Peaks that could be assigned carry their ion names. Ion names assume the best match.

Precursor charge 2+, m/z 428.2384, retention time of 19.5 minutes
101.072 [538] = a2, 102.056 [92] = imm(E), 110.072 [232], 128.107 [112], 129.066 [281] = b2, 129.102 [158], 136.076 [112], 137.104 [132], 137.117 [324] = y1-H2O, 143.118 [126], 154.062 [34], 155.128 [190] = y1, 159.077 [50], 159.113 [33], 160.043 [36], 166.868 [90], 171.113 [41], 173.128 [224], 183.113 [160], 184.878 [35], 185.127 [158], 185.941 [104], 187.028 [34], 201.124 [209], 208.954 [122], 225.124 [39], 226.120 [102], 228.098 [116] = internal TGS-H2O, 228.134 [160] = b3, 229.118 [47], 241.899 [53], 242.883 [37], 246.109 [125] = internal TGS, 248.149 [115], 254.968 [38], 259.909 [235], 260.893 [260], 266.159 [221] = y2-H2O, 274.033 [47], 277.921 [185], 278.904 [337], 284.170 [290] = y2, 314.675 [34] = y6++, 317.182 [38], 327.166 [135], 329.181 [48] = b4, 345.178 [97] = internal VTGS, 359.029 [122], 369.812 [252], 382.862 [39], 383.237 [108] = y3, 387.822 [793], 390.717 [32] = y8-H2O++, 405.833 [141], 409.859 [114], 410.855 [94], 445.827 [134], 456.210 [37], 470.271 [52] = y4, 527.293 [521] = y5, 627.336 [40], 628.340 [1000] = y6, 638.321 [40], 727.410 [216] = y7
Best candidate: GAVTGSVEK(+8)
Certainty: 0.99
Modified residues: a heavy SILAC label on K9
Monoisotopic mass: 854.4589 Da
Precursor mass error: +3.9 ppm
Matched intensity: 44%
Cleavages seen: 7 of 8
Source protein: Perilipin-2 (PLIN2, Q99541)
Position in protein: 143-151
Residues whose order the peaks leave open: G1-A2

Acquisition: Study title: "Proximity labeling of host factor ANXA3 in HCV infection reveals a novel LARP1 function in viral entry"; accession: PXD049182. Sample details: organism: Homo sapiens; hepatitis C virus; strain: Huh7.5; material: cell lysate streptavidin pull-down; extract: biotinylated proteins, streptavidin enrichment, in-gel trypsin digest. Digestion: trypsin. Which instrument and fragmentation? Q Exactive and HCD.